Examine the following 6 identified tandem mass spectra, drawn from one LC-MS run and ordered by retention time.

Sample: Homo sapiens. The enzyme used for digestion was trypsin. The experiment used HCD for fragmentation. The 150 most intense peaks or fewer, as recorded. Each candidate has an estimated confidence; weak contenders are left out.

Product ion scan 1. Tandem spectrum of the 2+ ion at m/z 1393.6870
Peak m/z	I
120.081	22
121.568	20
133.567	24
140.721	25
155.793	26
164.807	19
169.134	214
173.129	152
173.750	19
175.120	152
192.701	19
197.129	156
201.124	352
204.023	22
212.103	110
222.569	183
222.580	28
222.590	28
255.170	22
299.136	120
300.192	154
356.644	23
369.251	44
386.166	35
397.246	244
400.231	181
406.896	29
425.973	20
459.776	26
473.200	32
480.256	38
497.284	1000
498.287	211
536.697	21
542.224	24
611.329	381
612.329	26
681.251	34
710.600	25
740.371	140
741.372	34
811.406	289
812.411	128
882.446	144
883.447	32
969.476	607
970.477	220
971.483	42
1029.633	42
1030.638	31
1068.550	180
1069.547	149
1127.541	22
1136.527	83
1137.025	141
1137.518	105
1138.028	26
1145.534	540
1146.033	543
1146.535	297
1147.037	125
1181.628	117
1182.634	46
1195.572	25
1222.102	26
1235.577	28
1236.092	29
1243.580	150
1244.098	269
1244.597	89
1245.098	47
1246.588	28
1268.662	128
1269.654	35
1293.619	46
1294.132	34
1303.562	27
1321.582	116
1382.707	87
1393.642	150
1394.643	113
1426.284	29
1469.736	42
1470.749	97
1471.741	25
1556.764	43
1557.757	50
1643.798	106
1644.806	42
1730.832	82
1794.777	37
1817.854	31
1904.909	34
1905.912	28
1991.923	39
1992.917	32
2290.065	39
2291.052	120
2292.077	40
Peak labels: 169.134 int VP-CO | 173.129 a2 | 175.120 y1 | 197.129 int VP | 201.124 b2 | 212.103 int PN | 299.136 int PNS | 300.192 b3 | 369.251 a4 | 386.166 int PNSS | 397.246 b4 | 400.231 y3 | 473.200 int PNSSS | 480.256 y4-NH3 | 497.284 y4 | 498.287 y4 isotope | 611.329 y5 | 612.329 y5 isotope | 740.371 y6 | 741.372 y6 isotope | 811.406 y7 | 812.411 y7 isotope | 882.446 y8 | 883.447 y8 isotope | 969.476 y9 | 970.477 y9 isotope | 971.483 y9 2nd isotope | 1068.550 y10 | 1069.547 y10 isotope | 1136.527 y23-H2O++ | 1137.025 y23-NH3++ | 1137.518 y23-NH3++ isotope | 1138.028 y23-NH3++ 2nd isotope | 1145.534 y23++ | 1146.033 y23++ isotope | 1146.535 y23++ 2nd isotope | 1147.037 y23++ 3rd isotope | 1181.628 y11 | 1182.634 y11 isotope | 1243.580 y25++ | 1268.662 y12 | 1382.707 y13 | 1469.736 y14 | 1470.749 y14 isotope | 1471.741 y14 2nd isotope | 1556.764 y15 | 1557.757 y15 isotope | 1643.798 y16 | 1644.806 y16 isotope | 1730.832 y17 | 1817.854 y18 | 1904.909 y19 | 1905.912 y19 isotope | 1991.923 y20 | 1992.917 y20 isotope | 2290.065 y23 | 2291.052 y23 isotope
Match: SLVPVPNSSSSSSSSNSLVSAAENPPQR at M+1, probable, 90%
Residues the ladder does not order: S1-L2, P6-S8, P26-Q27

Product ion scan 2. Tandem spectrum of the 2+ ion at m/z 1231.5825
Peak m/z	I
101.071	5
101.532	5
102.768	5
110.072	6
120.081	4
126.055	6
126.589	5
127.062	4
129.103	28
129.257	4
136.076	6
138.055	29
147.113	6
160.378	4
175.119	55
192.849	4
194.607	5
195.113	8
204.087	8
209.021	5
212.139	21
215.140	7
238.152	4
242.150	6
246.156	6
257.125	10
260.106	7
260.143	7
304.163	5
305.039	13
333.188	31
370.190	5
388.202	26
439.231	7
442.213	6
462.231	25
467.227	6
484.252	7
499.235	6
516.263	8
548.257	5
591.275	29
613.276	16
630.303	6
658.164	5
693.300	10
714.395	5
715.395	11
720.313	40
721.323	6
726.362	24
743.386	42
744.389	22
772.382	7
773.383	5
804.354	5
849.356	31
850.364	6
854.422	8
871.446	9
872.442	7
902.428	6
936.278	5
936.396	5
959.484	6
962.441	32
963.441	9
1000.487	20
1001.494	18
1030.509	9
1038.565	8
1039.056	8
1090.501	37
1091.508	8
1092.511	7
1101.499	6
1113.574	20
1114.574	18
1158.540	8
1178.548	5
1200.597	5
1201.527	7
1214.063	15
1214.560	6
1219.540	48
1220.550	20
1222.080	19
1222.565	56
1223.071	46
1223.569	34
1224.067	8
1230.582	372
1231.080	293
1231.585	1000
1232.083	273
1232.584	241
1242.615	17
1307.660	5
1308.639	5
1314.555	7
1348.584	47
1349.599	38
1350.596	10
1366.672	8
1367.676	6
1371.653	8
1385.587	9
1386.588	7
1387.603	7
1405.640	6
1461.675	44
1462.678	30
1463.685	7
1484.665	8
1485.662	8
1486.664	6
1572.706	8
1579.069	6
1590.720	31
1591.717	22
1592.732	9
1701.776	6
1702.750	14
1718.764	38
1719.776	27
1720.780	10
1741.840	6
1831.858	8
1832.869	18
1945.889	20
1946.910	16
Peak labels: 101.071 Imm-Q | 175.119 y1 | 242.150 int IQ | 246.156 y2 | 257.125 int QQ | 260.106 int MQ | 260.143 b2 | 333.188 y3 | 370.190 b3-H2O | 388.202 b3 | 462.231 y4 | 484.252 int QQNI | 499.235 b4-NH3 | 516.263 b4 | 591.275 y5 | 613.276 b5-NH3 | 630.303 b5 | 715.395 a6 | 720.313 y6 | 726.362 b6-NH3 | 743.386 b6 | 744.389 b6 isotope | 849.356 y7 | 850.364 y7 isotope | 854.422 b7-NH3 | 871.446 b7 | 872.442 b7 isotope | 962.441 y8 | 963.441 y8 isotope | 1000.487 b8 | 1001.494 b8 isotope | 1090.501 y9 | 1091.508 y9 isotope | 1092.511 y9 2nd isotope | 1113.574 b9 | 1114.574 b9 isotope | 1201.527 y10-H2O | 1219.540 y10 | 1220.550 y10 isotope | 1222.080 prec-H2O++ | 1222.565 prec-NH3++ | 1223.071 prec-NH3++ isotope | 1223.569 prec-NH3++ 2nd isotope | 1224.067 prec-NH3++ 3rd isotope | 1231.080 prec++ | 1231.585 prec++ isotope | 1232.083 prec++ 2nd isotope | 1232.584 prec++ 3rd isotope | 1242.615 b10 | 1348.584 y11 | 1349.599 y11 isotope | 1350.596 y11 2nd isotope | 1371.653 b11 | 1461.675 y12 | 1462.678 y12 isotope | 1463.685 y12 2nd isotope | 1572.706 y13-H2O | 1590.720 y13 | 1591.717 y13 isotope | 1592.732 y13 2nd isotope | 1718.764 y14 | 1719.776 y14 isotope | 1720.780 y14 2nd isotope | 1741.840 b14 | 1831.858 y15 | 1832.869 y15 isotope | 1945.889 y16
Match: KMQQNIQELEEQLEEEESAR at M+1, probable, 90%
Residues the ladder does not order: K1-M2

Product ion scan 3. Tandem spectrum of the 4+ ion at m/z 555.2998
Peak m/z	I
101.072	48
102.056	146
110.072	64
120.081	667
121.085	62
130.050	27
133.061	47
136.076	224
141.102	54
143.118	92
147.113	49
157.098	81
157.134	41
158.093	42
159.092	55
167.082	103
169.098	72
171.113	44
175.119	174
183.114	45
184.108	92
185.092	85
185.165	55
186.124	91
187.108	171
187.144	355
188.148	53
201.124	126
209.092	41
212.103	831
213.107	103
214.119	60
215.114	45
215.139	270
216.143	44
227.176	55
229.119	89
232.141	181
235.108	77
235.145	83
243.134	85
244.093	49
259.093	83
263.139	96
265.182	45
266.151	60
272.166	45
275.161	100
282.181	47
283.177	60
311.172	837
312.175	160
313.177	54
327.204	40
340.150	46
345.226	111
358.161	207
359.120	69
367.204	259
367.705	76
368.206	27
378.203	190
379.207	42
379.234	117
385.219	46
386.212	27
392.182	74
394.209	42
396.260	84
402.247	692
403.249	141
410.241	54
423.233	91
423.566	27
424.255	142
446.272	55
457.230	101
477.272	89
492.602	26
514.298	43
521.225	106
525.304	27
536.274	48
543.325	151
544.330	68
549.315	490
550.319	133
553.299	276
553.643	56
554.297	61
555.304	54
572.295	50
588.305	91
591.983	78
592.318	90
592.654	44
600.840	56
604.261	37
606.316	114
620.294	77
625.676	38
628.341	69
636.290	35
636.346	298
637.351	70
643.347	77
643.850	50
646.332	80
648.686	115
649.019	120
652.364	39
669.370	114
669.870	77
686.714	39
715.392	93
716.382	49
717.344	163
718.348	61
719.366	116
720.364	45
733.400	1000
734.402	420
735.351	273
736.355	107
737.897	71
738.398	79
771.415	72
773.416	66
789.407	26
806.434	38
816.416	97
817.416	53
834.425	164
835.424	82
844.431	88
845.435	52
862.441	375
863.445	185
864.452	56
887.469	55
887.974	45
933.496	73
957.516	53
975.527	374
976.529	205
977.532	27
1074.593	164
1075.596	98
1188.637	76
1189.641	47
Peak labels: 102.056 Imm-E | 120.081 Imm-F | 121.085 Imm-F isotope | 136.076 Imm-Y | 143.118 int GL-CO | 157.098 int PS-CO | 158.093 y1-NH3 | 167.082 int PS-H2O | 171.113 int GL | 175.119 y1 | 184.108 int PN-CO | 185.092 int PS | 186.124 int NV-CO | 187.144 a2 | 188.148 a2 isotope | 201.124 int VE-CO | 212.103 int PN | 213.107 int PN isotope | 214.119 int NV | 215.114 y2-NH3 | 215.139 b2 | 216.143 b2 isotope | 229.119 int VE | 232.141 y2 | 235.108 int SF | 235.145 int YV-CO | 243.134 int IE | 259.093 int EE | 263.139 int YV | 275.161 y5++ | 311.172 int VPN | 312.175 int VPN isotope | 313.177 int VPN 2nd isotope | 327.204 int NVI | 340.150 int VEE-H2O | 345.226 y3 | 358.161 int VEE | 367.204 y7++ | 367.705 y7++ isotope | 368.206 y7++ 2nd isotope | 378.203 b3 | 379.207 b3 isotope | 385.219 y4-NH3 | 392.182 int YVE | 402.247 y4 | 403.249 y4 isotope | 410.241 int VVPN | 424.255 int PNVI | 457.230 int VEEV | 477.272 b4 | 521.225 int YVEE | 549.315 y5 | 550.319 y5 isotope | 553.299 int PNVIE | 554.297 int PNVIE isotope | 555.304 prec++++ | 588.305 b5-H2O | 606.316 b5 | 636.346 y6 | 637.351 y6 isotope | 643.347 y12++ | 643.850 y12++ isotope | 715.392 y7-H2O | 717.344 b6-H2O | 718.348 b6-H2O isotope | 733.400 y7 | 734.402 y7 isotope | 735.351 b6 | 736.355 b6 isotope | 806.434 a7 | 816.416 b7-H2O | 817.416 b7-H2O isotope | 834.425 b7 | 835.424 b7 isotope | 844.431 y8-H2O | 845.435 y8-H2O isotope | 862.441 y8 | 863.445 y8 isotope | 864.452 y8 2nd isotope | 933.496 b8 | 957.516 y9-H2O | 975.527 y9 | 976.529 y9 isotope | 977.532 y9 2nd isotope | 1074.593 y10 | 1075.596 y10 isotope | 1188.637 y11 | 1189.641 y11 isotope
Match: TLYVEEVVPNVIEPSFGLGR, secure, 99%
Mass error: +0.9 ppm
Residues the ladder does not order: T1-L2

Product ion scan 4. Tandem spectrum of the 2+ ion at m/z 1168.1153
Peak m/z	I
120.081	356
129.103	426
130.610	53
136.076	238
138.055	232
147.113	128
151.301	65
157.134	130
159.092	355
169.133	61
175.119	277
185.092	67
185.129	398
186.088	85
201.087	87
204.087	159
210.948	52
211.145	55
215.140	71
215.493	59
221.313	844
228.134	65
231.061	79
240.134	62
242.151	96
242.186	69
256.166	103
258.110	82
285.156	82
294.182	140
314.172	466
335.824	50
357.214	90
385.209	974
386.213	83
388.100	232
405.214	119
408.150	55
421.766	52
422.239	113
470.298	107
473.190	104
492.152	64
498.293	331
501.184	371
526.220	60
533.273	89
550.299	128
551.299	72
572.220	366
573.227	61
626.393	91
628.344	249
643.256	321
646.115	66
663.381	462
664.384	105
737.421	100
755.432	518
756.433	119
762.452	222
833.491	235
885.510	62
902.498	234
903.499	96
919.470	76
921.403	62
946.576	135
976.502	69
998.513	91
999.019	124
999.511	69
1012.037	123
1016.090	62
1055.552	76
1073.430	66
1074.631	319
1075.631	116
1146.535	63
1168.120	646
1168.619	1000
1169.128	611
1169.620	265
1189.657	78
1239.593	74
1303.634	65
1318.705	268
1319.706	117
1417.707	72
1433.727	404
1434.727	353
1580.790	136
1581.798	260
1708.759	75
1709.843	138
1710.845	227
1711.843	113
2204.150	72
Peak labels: 120.081 Imm-F | 129.103 y1-H2O | 147.113 y1 | 157.134 a2 | 185.129 b2 | 201.087 int EA | 242.151 int LQ | 242.186 int LK | 256.166 int ALA | 294.182 y2 | 314.172 b3 | 357.214 a4 | 385.209 b4 | 386.213 b4 isotope | 405.214 y3-NH3 | 422.239 y3 | 470.298 a5 | 498.293 b5 | 533.273 y4-NH3 | 550.299 y4 | 551.299 y4 isotope | 626.393 b6 | 663.381 y5 | 664.384 y5 isotope | 737.421 b7-H2O | 755.432 b7 | 756.433 b7 isotope | 762.452 y6 | 833.491 y7 | 902.498 b8 | 903.499 b8 isotope | 919.470 y16++ | 946.576 y8 | 1074.631 y10 | 1075.631 y10 isotope | 1168.120 prec++ | 1168.619 prec++ isotope | 1169.128 prec++ 2nd isotope | 1169.620 prec++ 3rd isotope | 1189.657 y11 | 1318.705 y12 | 1319.706 y12 isotope | 1433.727 y13 | 1434.727 y13 isotope | 1580.790 y14 | 1709.843 y15 | 1710.845 y15 isotope | 1711.843 y15 2nd isotope
Match: AIEALKEFN[+0.9840]EDGALAVLQQFK, secure, 99%
Mass error: +2.3 ppm
Residues the ladder does not order: A1-I2, G12-A13

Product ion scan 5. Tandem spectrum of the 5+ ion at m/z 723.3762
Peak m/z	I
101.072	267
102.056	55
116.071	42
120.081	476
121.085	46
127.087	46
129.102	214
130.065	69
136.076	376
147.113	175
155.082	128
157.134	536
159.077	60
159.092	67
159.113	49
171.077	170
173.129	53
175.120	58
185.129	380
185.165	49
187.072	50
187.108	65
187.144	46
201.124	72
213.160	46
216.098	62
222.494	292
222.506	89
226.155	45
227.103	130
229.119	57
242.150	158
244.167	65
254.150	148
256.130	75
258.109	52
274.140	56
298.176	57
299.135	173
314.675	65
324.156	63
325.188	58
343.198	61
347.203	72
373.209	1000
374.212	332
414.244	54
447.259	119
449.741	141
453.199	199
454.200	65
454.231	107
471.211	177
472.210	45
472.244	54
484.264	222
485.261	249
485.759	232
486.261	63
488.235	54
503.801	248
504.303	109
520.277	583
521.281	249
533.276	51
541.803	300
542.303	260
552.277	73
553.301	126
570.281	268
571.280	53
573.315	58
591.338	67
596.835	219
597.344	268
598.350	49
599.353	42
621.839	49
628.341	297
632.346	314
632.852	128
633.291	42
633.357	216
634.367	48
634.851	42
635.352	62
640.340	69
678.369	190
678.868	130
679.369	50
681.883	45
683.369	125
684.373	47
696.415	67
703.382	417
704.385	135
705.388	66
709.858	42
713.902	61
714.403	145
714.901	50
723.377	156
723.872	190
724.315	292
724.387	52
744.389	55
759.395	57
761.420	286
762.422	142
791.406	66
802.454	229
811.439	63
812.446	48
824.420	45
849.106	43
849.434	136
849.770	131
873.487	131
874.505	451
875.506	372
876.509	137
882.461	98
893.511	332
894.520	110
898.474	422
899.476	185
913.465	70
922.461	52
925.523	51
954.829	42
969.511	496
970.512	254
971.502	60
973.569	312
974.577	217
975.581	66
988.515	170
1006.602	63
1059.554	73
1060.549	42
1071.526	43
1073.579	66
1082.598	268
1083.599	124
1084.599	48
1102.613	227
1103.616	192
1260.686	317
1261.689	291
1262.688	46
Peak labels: 101.072 Imm-Q | 102.056 Imm-E | 120.081 Imm-F | 121.085 Imm-F isotope | 171.077 b2-H2O | 175.120 y1 | 254.150 int PGV | 256.130 int SVS-H2O | 274.140 int SVS | 299.135 b3-H2O | 347.203 y3 | 373.209 int VSSV | 374.212 int VSSV isotope | 449.741 y8++ | 471.211 b5 | 472.210 b5 isotope | 484.264 y4 | 485.261 y9++ | 485.759 y9++ isotope | 486.261 y9++ 2nd isotope | 541.803 y10++ | 542.303 y10++ isotope | 552.277 b6-H2O | 570.281 b6 | 571.280 b6 isotope | 591.338 y11++ | 597.344 y5 | 598.350 y5 isotope | 634.851 y12++ | 635.352 y12++ isotope | 678.369 y13++ | 678.868 y13++ isotope | 679.369 y13++ 2nd isotope | 683.369 b7 | 684.373 b7 isotope | 696.415 y6 | 723.377 prec^5 | 811.439 y7 | 812.446 y7 isotope | 824.420 b9-NH3 | 849.106 y23+++ | 898.474 y8 | 899.476 y8 isotope | 969.511 b10 | 970.512 b10 isotope | 1071.526 b20-NH3++ | 1082.598 y10 | 1083.599 y10 isotope | 1084.599 y10 2nd isotope
Match: STQPGVIASQVLDLRDDEFSVSSVLASDVIHATR, probable, 90%
Mass error: +0.4 ppm
Residues the ladder does not order: S1-G5, A8-Q10, L12-V21, A32-T33

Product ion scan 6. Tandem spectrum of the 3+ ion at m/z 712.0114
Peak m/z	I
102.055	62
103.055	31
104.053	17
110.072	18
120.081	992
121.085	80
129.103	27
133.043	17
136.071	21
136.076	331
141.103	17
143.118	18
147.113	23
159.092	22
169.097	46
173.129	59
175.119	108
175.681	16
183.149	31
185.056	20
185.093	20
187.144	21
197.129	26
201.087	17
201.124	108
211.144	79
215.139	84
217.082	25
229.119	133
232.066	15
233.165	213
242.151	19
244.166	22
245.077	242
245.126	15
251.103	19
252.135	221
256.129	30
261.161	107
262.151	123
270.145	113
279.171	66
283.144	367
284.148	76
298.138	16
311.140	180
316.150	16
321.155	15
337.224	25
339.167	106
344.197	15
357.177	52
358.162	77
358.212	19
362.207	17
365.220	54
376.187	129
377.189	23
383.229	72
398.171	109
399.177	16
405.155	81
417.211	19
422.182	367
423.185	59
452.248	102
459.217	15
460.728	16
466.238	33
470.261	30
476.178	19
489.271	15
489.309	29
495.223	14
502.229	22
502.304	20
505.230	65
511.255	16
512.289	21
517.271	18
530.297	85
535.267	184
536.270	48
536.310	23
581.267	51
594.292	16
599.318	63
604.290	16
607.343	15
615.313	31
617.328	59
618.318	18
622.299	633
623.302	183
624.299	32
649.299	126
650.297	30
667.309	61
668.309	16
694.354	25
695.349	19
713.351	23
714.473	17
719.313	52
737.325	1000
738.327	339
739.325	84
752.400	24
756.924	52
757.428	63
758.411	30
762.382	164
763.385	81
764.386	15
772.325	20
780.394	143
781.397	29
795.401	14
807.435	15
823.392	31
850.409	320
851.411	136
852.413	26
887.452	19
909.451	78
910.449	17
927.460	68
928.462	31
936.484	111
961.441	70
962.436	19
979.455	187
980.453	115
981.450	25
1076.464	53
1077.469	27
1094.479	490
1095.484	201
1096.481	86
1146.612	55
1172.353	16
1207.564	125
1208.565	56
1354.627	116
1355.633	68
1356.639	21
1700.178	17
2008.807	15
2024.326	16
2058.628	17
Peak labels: 102.055 Imm-E | 120.081 Imm-F | 121.085 Imm-F isotope | 133.043 Imm-C(cam) | 136.076 Imm-Y | 141.103 int PA-CO | 169.097 int PA | 173.129 int SI-CO | 175.119 y1 | 185.093 int SP | 187.144 int TI-CO | 197.129 int TI-H2O | 201.124 int SI | 215.139 int TI | 217.082 int DE-CO | 229.119 int ID | 233.165 int IF-CO | 245.077 int DE | 245.126 y2-NH3 | 251.103 int YS | 252.135 int PAT-H2O | 256.129 int SPA | 261.161 int IF | 262.151 y2 | 270.145 int PAT | 283.144 a2 | 284.148 a2 isotope | 298.138 int IDS-H2O | 311.140 b2 | 316.150 int IDS | 344.197 int TIF-H2O | 357.177 int SPAT | 358.162 int IDE | 362.207 int TIF | 376.187 int FID | 377.189 int FID isotope | 383.229 int PATI | 398.171 b3 | 399.177 b3 isotope | 405.155 y3-NH3 | 422.182 y3 | 423.185 y3 isotope | 476.178 int DSIC[+57.0215] | 489.271 int IFID | 495.223 b4 | 505.230 int FIDE | 530.297 int PATIF | 535.267 y4 | 536.270 y4 isotope | 604.290 y10++ | 622.299 y5 | 623.302 y5 isotope | 649.299 b6-H2O | 650.297 b6-H2O isotope | 667.309 b6 | 668.309 b6 isotope | 719.313 y6-H2O | 737.325 y6 | 738.327 y6 isotope | 739.325 y6 2nd isotope | 752.400 a7 | 762.382 b7-H2O | 763.385 b7-H2O isotope | 764.386 b7-H2O 2nd isotope | 780.394 b7 | 781.397 b7 isotope | 850.409 y7 | 851.411 y7 isotope | 852.413 y7 2nd isotope | 909.451 b8-H2O | 910.449 b8-H2O isotope | 927.460 b8 | 928.462 b8 isotope | 961.441 y8-H2O | 962.436 y8-H2O isotope | 979.455 y8 | 980.453 y8 isotope | 981.450 y8 2nd isotope | 1076.464 y9-H2O | 1077.469 y9-H2O isotope | 1094.479 y9 | 1095.484 y9 isotope | 1096.481 y9 2nd isotope | 1207.564 y10 | 1208.565 y10 isotope | 1354.627 y11 | 1355.633 y11 isotope | 1356.639 y11 2nd isotope
Match: FYSPATIFIDEIDSIC[+57.0215]SR, secure, 99%
Mass error: +1.6 ppm
Residues the ladder does not order: F1-Y2, A5-T6